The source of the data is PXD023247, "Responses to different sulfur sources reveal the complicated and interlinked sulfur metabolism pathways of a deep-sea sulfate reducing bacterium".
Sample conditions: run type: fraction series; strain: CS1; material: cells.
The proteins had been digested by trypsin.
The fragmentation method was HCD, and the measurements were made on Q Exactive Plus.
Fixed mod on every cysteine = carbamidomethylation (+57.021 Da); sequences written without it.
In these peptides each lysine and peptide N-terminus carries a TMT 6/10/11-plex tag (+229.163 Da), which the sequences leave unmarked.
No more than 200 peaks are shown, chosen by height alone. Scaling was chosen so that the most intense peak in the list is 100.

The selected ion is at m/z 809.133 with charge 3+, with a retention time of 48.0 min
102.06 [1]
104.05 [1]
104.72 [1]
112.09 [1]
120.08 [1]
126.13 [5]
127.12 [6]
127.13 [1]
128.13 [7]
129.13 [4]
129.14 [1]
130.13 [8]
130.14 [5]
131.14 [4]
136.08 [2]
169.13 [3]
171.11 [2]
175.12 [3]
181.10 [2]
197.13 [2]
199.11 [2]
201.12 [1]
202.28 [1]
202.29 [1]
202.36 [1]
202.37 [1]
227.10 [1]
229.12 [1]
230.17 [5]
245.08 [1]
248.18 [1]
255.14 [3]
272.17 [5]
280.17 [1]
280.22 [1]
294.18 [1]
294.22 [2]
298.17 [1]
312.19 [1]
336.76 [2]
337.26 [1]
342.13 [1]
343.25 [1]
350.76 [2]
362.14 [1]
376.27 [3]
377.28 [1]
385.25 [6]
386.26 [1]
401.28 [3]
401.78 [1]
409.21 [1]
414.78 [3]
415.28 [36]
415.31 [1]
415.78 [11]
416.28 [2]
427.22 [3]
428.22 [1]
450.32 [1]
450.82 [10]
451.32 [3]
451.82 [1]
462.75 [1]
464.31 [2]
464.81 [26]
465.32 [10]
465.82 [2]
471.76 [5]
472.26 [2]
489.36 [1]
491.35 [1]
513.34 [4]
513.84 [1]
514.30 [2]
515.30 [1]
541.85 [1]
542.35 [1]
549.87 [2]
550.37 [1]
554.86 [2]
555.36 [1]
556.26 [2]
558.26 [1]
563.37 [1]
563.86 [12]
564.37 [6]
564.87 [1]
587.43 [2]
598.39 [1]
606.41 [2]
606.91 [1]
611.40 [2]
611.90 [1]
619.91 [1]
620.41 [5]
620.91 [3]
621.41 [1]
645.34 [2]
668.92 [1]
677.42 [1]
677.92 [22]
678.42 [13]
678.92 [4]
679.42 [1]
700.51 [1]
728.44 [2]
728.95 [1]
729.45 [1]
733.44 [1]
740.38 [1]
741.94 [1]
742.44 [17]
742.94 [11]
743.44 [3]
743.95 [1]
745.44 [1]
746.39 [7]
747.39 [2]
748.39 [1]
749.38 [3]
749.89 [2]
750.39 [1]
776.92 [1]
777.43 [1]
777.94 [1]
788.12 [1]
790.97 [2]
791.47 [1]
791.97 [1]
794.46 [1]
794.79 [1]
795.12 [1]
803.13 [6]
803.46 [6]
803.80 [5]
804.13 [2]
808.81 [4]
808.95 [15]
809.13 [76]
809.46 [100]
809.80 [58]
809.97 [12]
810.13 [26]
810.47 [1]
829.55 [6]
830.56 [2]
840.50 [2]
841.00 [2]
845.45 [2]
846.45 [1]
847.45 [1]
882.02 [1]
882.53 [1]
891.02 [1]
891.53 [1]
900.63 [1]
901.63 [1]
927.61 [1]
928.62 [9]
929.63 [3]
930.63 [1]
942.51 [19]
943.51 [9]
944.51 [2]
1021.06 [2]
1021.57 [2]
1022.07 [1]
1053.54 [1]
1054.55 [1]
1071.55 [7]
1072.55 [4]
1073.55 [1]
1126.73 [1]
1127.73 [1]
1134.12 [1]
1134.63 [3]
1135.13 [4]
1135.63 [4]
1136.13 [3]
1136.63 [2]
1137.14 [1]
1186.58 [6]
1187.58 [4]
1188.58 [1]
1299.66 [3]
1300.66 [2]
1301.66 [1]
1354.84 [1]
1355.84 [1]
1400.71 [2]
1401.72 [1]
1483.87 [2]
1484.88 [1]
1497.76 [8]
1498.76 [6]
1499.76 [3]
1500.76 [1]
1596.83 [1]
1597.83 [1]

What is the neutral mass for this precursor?
2424.377 Da, found by subtracting 1.00728 from the m/z and multiplying the difference by 3.

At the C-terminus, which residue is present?
Arginine (R).

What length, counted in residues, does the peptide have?
Peptide length = 17 residues.

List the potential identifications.
KIEVPTLDEPVTMEIPR [very strong]

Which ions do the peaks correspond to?
102.06 → imm(E)
104.05 → imm(M)
112.09 → imm(R-NH3)
126.13 → reporter
127.12 → reporter
127.13 → reporter
128.13 → reporter
129.13 → reporter
129.14 → reporter
130.13 → reporter
130.14 → reporter
131.14 → reporter
169.13 → internal VP-CO
171.11 → internal PT-CO
175.12 → y(1)
181.10 → internal PT-H2O
197.13 → internal VP
199.11 → internal PT
201.12 → internal VT
227.10 → internal EP
229.12 → internal EV
230.17 → intact tag
245.08 → internal DE
255.14 → y(2)-NH3
272.17 → y(2)
280.17 → internal VPT-H2O
294.18 → internal PTL-H2O
294.22 → b(1)^2+
298.17 → internal VPT
312.19 → internal PTL
342.13 → internal DEP
350.76 → b(2)^2+
362.14 → internal TME
385.25 → y(3)
386.26 → y(3) M+1
415.28 → b(3)^2+
415.78 → b(3)^2+ M+1
416.28 → b(3)^2+ M+2
427.22 → internal EVPT
428.22 → internal EVPT M+1
462.75 → y(8)-H2O^2+
464.81 → b(4)^2+
465.32 → b(4)^2+ M+1
465.82 → b(4)^2+ M+2
471.76 → y(8)^2+
472.26 → y(8)^2+ M+1
513.34 → b(5)^2+
513.84 → b(5)^2+ M+1
514.30 → y(4)
515.30 → y(4) M+1
554.86 → b(6)-H2O^2+
555.36 → b(6)-H2O^2+ M+1
556.26 → internal PTLDE
558.26 → internal PVTME
563.86 → b(6)^2+
564.37 → b(6)^2+ M+1
564.87 → b(6)^2+ M+2
587.43 → b(1)
611.40 → b(7)-H2O^2+
611.90 → b(7)-H2O^2+ M+1
620.41 → b(7)^2+
620.91 → b(7)^2+ M+1
621.41 → b(7)^2+ M+2
645.34 → y(5)
668.92 → b(8)-H2O^2+
677.92 → b(8)^2+
678.42 → b(8)^2+ M+1
678.92 → b(8)^2+ M+2
679.42 → b(8)^2+ M+3
700.51 → b(2)
733.44 → b(9)-H2O^2+
740.38 → y(13)-H2O^2+
742.44 → b(9)^2+
742.94 → b(9)^2+ M+1
743.44 → b(9)^2+ M+2
743.95 → b(9)^2+ M+3
746.39 → y(6)
747.39 → y(6) M+1
748.39 → y(6) M+2
749.38 → y(13)^2+
749.89 → y(13)^2+ M+1
750.39 → y(13)^2+ M+2
790.97 → b(10)^2+
791.47 → b(10)^2+ M+1
791.97 → b(10)^2+ M+2
803.13 → prec-H2O^3+
803.46 → prec-H2O^3+ M+1
803.80 → prec-H2O^3+ M+2
804.13 → prec-H2O^3+ M+3
809.13 → prec^3+
809.46 → prec^3+ M+1
809.80 → prec^3+ M+2
810.13 → prec^3+ M+3
829.55 → b(3)
830.56 → b(3) M+1
840.50 → b(11)^2+
841.00 → b(11)^2+ M+1
845.45 → y(7)
846.45 → y(7) M+1
847.45 → y(7) M+2
882.02 → b(12)-H2O^2+
882.53 → b(12)-H2O^2+ M+1
891.02 → b(12)^2+
891.53 → b(12)^2+ M+1
900.63 → a(4)
901.63 → a(4) M+1
928.62 → b(4)
929.63 → b(4) M+1
930.63 → b(4) M+2
942.51 → y(8)
943.51 → y(8) M+1
944.51 → y(8) M+2
1021.06 → b(14)^2+
1021.57 → b(14)^2+ M+1
1022.07 → b(14)^2+ M+2
1053.54 → y(9)-H2O
1054.55 → y(9)-H2O M+1
1071.55 → y(9)
1072.55 → y(9) M+1
1073.55 → y(9) M+2
1126.73 → b(6)
1127.73 → b(6) M+1
1186.58 → y(10)
1187.58 → y(10) M+1
1188.58 → y(10) M+2
1299.66 → y(11)
1300.66 → y(11) M+1
1301.66 → y(11) M+2
1354.84 → b(8)
1355.84 → b(8) M+1
1400.71 → y(12)
1401.72 → y(12) M+1
1483.87 → b(9)
1484.88 → b(9) M+1
1497.76 → y(13)
1498.76 → y(13) M+1
1499.76 → y(13) M+2
1500.76 → y(13) M+3
1596.83 → y(14)
1597.83 → y(14) M+1